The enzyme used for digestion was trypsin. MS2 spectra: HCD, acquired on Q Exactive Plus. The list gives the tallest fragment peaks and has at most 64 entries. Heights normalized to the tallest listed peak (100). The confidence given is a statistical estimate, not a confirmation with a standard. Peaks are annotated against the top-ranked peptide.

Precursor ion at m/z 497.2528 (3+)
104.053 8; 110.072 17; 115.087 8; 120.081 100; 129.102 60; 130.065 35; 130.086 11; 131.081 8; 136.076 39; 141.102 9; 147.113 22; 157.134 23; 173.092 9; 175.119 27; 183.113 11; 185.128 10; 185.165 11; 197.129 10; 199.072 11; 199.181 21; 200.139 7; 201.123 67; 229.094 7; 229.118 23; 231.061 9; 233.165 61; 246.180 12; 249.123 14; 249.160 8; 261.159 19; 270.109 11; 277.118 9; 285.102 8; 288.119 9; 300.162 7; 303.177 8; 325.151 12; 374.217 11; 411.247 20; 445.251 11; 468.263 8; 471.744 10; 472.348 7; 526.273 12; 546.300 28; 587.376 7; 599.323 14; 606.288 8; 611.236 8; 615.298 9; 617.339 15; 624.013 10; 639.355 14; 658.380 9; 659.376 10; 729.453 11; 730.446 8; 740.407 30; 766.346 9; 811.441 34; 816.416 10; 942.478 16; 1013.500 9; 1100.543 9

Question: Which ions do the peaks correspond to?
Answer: y1 +R at 175.119 | y3 +HV at 411.247 | y4 +D at 526.273 | y5 +L at 639.355 | y6 +T at 740.407 | y7 +A at 811.441 | y8 +M at 942.478 | y8^2 at 471.744 | y10 +SA at 1100.543 | y11^2 +E at 615.298 | b2 +IF at 261.159 | y11-H2O^2 at 606.288 | a2 at 233.165 | internal ESA-H2O at 270.109 | internal ESA at 288.119 | immonium M at 104.053 | immonium H at 110.072 | immonium F at 120.081

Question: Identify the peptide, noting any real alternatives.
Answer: IFESAMATLDHVR, probability 99%
Likely also present: AKYPDLQIIGGNVATAAGAR, 4+, precursor 497.27. Ions: b2 at 200.139 | y3 at 303.177 | y4 at 374.217 | y5 at 445.251 | y6 at 546.300 | y7 at 617.339